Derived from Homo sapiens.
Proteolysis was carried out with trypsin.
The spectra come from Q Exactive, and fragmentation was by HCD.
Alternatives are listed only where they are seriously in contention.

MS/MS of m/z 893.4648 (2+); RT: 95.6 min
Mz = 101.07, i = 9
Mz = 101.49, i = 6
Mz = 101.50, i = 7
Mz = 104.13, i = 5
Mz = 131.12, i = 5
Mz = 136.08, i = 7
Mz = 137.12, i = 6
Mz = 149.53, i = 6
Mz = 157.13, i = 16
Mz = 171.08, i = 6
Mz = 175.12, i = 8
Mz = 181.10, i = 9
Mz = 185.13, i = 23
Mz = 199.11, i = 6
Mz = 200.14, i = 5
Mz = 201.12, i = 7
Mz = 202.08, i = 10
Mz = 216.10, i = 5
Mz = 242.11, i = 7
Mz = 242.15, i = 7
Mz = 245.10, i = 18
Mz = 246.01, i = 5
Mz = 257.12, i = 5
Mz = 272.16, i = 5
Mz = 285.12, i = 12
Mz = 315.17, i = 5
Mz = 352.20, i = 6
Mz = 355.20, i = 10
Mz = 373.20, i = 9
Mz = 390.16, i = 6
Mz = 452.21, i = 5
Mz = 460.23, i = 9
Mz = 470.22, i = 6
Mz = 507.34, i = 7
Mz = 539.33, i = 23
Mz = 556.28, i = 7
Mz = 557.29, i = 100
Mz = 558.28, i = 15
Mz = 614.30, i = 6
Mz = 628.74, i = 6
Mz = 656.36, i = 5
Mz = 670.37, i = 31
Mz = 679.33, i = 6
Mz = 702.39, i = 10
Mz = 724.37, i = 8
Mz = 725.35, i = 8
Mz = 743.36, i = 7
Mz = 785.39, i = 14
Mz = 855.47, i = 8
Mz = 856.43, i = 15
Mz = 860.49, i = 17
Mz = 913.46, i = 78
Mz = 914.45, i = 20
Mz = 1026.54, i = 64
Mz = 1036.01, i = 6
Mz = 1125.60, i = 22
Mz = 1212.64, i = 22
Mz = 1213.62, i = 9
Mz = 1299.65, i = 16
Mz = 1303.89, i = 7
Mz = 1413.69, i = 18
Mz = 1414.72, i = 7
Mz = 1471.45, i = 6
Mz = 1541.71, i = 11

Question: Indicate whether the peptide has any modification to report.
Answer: Yes (a heavy SILAC label on K18).

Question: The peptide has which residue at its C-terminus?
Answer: Lysine (K)

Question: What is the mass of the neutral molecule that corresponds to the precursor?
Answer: Neutral mass: 1784.915 Da; formula: (m/z − 1.00728) × 2.

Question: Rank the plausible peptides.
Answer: {"LASTNSSVLGADLPSSMK(+8)": 0.99}

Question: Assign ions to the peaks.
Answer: 137.12 [y1-H2O], 157.13 [a2], 185.13 [b2], 202.08 [internal NS], 216.10 [internal TN], 272.16 [b3], 355.20 [b4-H2O], 373.20 [b4], 390.16 [internal STNS], 460.23 [y4], 470.22 [b5-NH3], 556.28 [b6-H2O], 557.29 [y5], 670.37 [y6], 743.36 [b8-NH3], 785.39 [y7], 855.47 [b9-H2O], 856.43 [y8], 913.46 [y9], 1026.54 [y10], 1125.60 [y11], 1212.64 [y12], 1299.65 [y13], 1413.69 [y14]